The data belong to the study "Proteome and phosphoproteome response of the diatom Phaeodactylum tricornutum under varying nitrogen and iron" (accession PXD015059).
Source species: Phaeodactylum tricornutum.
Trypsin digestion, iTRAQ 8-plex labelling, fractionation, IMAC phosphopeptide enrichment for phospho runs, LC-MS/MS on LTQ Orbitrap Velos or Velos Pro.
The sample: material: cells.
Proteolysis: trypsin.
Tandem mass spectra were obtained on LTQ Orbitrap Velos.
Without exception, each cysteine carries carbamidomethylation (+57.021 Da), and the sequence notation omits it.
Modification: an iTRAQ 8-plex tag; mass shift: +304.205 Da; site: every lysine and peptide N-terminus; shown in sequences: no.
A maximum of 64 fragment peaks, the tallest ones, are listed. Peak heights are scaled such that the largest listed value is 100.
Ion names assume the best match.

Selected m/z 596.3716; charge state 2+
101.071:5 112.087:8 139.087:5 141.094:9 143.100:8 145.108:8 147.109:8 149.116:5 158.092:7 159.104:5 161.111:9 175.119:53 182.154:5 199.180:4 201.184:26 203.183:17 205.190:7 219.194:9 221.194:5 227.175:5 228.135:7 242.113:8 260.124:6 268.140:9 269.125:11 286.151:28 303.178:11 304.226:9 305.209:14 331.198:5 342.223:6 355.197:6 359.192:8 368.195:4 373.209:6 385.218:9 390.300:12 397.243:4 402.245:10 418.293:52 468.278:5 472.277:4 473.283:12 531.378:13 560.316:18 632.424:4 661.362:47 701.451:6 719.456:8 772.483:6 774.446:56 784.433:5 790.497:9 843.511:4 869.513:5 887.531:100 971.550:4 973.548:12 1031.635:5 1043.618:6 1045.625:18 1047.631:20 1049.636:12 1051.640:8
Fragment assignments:
y1 175.119
y2 303.178
y3 402.245
y4 473.283
y5 560.316
y6 661.362
y7 774.446
b1 418.293
b2 531.378
b3 632.424
b4 719.456
b5 790.497
y1-NH3 158.092
y2-NH3 286.151
y3-NH3 385.218
b4-H2O 701.451
b5-H2O 772.483
a1 390.300
VQ internal 228.135
TSA-H2O internal 242.113
TSA internal 260.124
TSAV internal 359.192
ITSA internal 373.209
Imm-Q 101.071
Imm-R-NH3 112.087
Possible identities:
1. LITSAVQR | 0.99
Modifications: only the fixed ones
Formula: C45[13C]7H94N15[15N]O15
Monoisotopic mass: 1190.7290 Da
Backbone bonds with an ion: 7 of 7
Observed mass: 1190.729 Da